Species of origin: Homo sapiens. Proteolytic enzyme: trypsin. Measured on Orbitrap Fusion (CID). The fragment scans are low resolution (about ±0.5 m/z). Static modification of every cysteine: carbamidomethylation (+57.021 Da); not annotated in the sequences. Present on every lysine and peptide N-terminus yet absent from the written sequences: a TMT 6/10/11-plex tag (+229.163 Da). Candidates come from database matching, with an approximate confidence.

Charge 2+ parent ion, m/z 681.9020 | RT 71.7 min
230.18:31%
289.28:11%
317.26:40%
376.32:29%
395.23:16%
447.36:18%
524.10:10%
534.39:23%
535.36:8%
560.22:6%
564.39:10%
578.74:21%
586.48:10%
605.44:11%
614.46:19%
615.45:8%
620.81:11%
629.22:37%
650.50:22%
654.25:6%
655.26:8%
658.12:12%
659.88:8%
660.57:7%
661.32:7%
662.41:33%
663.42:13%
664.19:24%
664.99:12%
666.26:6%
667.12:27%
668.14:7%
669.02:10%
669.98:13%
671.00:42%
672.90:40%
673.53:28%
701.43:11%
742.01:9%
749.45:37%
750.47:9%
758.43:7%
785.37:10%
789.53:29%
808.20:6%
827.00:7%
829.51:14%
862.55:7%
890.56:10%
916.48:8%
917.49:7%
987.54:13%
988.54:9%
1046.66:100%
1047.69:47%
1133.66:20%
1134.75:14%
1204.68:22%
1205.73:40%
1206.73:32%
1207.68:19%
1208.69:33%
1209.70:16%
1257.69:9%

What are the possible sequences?
SPSLSGASAK (confidence 99%)

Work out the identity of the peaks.
mz,ion
376.32,y(1)
447.36,y(2)
534.39,y(3)
605.44,y(4)
662.41,y(5)
749.45,y(6)
862.55,y(7)
1046.66,y(9)
524.10,y(9)++
317.26,b(1)
614.46,b(4)
701.43,b(5)
758.43,b(6)
829.51,b(7)
916.48,b(8)
987.54,b(9)
289.28,a(1)
586.48,a(4)
672.90,parent-H2O++
535.36,y(3) isotope
615.45,b(4) isotope
663.42,y(5) isotope
750.47,y(6) isotope
988.54,b(9) isotope
1047.69,y(9) isotope

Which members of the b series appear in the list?
b1, b4, b5, b6, b7, b8 and b9.

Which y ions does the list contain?
y1, y2, y3, y4, y5, y6, y7 and y9.

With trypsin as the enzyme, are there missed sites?
Missed sites: 0.

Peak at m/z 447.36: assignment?
The peak at m/z 447.36 comes from y(2), that is, the last 2 residues (AK), charge 1+.